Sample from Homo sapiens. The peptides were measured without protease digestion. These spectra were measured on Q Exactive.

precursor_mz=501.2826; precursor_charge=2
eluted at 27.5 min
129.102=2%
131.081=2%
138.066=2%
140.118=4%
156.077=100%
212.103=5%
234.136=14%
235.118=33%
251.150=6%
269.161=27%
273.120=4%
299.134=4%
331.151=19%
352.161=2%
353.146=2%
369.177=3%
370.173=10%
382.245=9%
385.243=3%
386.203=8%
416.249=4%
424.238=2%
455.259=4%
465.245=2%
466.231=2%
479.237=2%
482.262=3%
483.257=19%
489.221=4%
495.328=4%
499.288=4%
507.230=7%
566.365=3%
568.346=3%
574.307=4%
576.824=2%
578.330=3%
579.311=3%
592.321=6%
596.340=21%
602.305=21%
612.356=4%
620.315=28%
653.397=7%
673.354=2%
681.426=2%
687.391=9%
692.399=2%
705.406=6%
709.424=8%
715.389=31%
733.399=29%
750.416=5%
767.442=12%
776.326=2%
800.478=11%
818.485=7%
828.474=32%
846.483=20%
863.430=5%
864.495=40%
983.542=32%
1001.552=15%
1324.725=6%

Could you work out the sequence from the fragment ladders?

The 2+ precursor ion, m/z 501.2826, has neutral mass 1000.551 Da.

From a start of water plus a proton (19.018), the y ions read from the C-terminal end:
y1 156.077: +137.059 = H
y2 269.161: +113.084 = L/I
y3 382.245: +113.084 = L/I
y4 495.328: +113.083 = L/I
y5 566.365: +71.037 = A
y6 653.397: +87.032 = S
y7 767.442: +114.045 = N
y8 864.495: +97.053 = P
Subtracting the last y ion from MH+: 137.06 = H

Series: b; read from: N-terminus; start: a proton (1.007):
b2 235.118: +234.111 = tentatively A + Y, or F + S, or H + P, order unknown
b 507.230: +272.112 = an open gap
b 620.315: +113.085 = L/I
b 733.399: +113.084 = L/I
b 846.483: +113.084 = L/I
The whole peptide (MH+ - H2O) lies 137.06 above the last b ion, matching H

The spectrum is assigned to HPNSAIILH, calculated mass 1000.545 Da. The mass differences alone cannot distinguish L from I.

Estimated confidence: 0.99
Fragment annotation:
  156.08 y1
  864.50 y8
  235.12 b2
  828.47 b8-H2O
  715.39 b7-H2O
  733.40 b7
  620.32 b6
  269.16 y2
  602.31 b6-H2O
  596.34 int. PNSAII
  846.48 b8
  483.26 int. PNSAI
  331.15 b3-H2O
  1001.55 parent
  767.44 y7
  370.17 int. PNSA
  382.25 y3
  386.20 int. NSAI
  818.49 a8
  653.40 y6
  507.23 b5
  251.15 y2-H2O
  592.32 a6
  705.41 a7
  750.42 y7-NH3
  212.10 int. PN
  299.13 int. PNS
  273.12 int. NSA
  495.33 y4
  489.22 b5-H2O
  385.24 int. SAII
  566.37 y5
  138.07 y1-H2O
  424.24 y8-NH3²⁺
  479.24 a5